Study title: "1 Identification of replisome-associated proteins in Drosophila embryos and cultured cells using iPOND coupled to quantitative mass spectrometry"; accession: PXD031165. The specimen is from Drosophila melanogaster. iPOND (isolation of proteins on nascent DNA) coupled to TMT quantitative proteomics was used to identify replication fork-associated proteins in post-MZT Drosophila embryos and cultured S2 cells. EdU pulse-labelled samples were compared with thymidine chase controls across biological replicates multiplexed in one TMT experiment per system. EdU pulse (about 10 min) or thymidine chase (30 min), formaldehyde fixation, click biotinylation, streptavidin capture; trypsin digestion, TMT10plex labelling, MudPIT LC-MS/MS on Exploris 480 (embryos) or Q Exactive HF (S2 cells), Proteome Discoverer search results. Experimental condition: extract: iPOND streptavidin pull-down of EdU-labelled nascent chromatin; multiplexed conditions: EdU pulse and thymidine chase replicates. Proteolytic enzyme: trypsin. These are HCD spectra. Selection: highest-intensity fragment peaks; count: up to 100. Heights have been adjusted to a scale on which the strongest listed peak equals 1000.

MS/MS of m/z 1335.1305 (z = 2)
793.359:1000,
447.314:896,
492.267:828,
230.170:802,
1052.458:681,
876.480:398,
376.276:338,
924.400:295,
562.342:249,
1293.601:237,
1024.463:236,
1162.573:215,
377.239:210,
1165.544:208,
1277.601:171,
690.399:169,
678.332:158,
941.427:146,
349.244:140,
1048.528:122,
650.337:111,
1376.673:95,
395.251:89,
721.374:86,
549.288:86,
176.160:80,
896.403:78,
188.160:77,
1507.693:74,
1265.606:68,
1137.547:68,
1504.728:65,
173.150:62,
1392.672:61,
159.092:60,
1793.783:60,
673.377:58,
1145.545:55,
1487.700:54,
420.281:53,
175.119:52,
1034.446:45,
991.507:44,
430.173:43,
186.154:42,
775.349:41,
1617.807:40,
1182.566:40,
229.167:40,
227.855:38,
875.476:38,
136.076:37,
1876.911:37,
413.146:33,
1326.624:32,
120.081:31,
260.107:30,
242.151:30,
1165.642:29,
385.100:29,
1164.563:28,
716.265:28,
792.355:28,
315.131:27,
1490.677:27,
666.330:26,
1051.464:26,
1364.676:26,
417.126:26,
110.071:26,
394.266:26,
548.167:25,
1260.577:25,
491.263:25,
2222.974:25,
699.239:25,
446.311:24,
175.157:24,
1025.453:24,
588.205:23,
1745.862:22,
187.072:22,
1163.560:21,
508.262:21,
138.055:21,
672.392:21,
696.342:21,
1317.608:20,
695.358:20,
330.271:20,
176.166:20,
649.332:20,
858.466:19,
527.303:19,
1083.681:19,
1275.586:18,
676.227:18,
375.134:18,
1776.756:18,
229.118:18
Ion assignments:
- y1, 376.276
- y2, 447.314
- y3, 562.342
- y4, 690.399
- y5, 876.480
- y6, 991.507
- y7, 1048.528
- y8, 1162.573
- y9, 1277.601
- y10, 1376.673
- y11, 1504.728
- y12, 1617.807
- y13, 1745.862
- y14, 1876.911
- b1, 377.239
- b2, 492.267
- b3, 549.288
- b4, 678.332
- b5, 793.359
- b6, 924.400
- b7, 1052.458
- b8, 1165.544
- b9, 1293.601
- b10, 1392.672
- b11, 1507.693
- b14, 1793.783
- b17, 2222.974
- y4-H2O, 672.392
- y4-NH3, 673.377
- y5-H2O, 858.466
- y8-NH3, 1145.545
- y9-NH3, 1260.577
- y11-NH3, 1487.700
- b5-H2O, 775.349
- b7-H2O, 1034.446
- b9-H2O, 1275.586
- b11-NH3, 1490.677
- b14-NH3, 1776.756
- a1, 349.244
- a4, 650.337
- a6, 896.403
- a7, 1024.463
- a8, 1137.547
- a9, 1265.606
- a10, 1364.676
- prec-NH3++, 1326.624
- internal GE, 187.072
- internal QI, 242.151
- internal MQ, 260.107
- internal QDA, 315.131
- internal DMQ, 375.134
- internal DGED, 417.126
- internal DWQ, 430.173
- imm(F), 120.081
- imm(W), 159.092
- intact tag, 230.170
Plausible peptides:
- [TMT6plex]-FDGEDMQIQVDNGDWQDAK[TMT6plex], 99%
Modifications: a TMT 6/10/11-plex tag on the N-terminus and a TMT 6/10/11-plex tag on K19; Formula: C109[13C]8H175N27[15N]2O40S; Monoisotopic mass: 2668.2481 Da; Intensity explained: 85%; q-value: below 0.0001; Neutral mass: 2668.246 Da; Order taken from the database: none